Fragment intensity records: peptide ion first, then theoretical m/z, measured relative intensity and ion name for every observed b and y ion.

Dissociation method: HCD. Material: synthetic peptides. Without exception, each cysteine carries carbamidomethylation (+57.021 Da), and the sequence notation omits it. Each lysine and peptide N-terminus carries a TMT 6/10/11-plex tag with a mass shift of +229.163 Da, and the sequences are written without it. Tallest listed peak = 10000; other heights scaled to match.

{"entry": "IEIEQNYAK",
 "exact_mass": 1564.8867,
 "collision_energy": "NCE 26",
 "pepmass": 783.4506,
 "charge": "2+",
 "mzs": [343.254,376.276,447.313,472.297,585.381,610.376,714.424,724.419,842.482,852.478,956.525,981.520,1094.604,1119.588,1190.625,1223.647],
 "intensities": [8701,7002,5498,10000,4800,2800,7002,4399,4199,5098,3201,7598,4600,3999,4399,7998],
 "ion": ["b(1)","y(1)","y(2)","b(2)","b(3)","y(3)","b(4)","y(4)","b(5)","y(5)","b(6)","y(6)","y(7)","b(7)","b(8)","y(8)"]}

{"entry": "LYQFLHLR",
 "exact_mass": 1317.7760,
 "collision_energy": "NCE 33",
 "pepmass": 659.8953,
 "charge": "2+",
 "mzs": [175.119,288.203,343.254,425.262,506.318,516.297,538.346,572.839,634.376,685.414,781.445,813.473,894.529,976.536,1031.588,1144.672],
 "intensities": [9800,1300,10000,1300,2300,5698,1000,1500,2700,1300,3601,1801,5298,5698,2300,2300],
 "ion": ["y(1)","y(2)","b(1)","y(3)","b(2)","b(6)²⁺","y(4)","b(7)²⁺","b(3)","y(5)","b(4)","y(6)","b(5)","y(7)","b(6)","b(7)"]}

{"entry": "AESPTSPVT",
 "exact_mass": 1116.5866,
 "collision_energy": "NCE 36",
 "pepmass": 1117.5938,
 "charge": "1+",
 "mzs": [219.134,301.207,316.187,403.219,430.250,517.282,601.319,614.335,715.382,802.414,899.467,998.536],
 "intensities": [200,3799,1700,700,10000,8901,500,900,4399,5400,500,1300],
 "ion": ["y(2)","b(1)","y(3)","y(4)","b(2)","b(3)","y(6)","b(4)","b(5)","b(6)","b(7)","b(8)"]}

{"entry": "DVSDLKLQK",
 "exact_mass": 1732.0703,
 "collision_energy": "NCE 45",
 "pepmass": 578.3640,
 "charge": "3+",
 "mzs": [345.197,376.276,444.266,487.842,504.334,531.298,544.384,558.837,601.897,615.379,617.418,645.413,646.325,679.408,694.948,759.409,974.676,1116.667],
 "intensities": [9399,4199,2300,500,3201,1500,1700,1300,400,400,3301,500,10000,200,400,2000,200,200],
 "ion": ["b(1)","y(1)","b(2)","y(4)²⁺","y(2)","b(3)","y(5)²⁺","b(6)²⁺","y(6)²⁺","b(7)²⁺","y(3)","y(7)²⁺","b(4)","b(8)²⁺","y(8)²⁺","b(5)","y(4)","b(6)"]}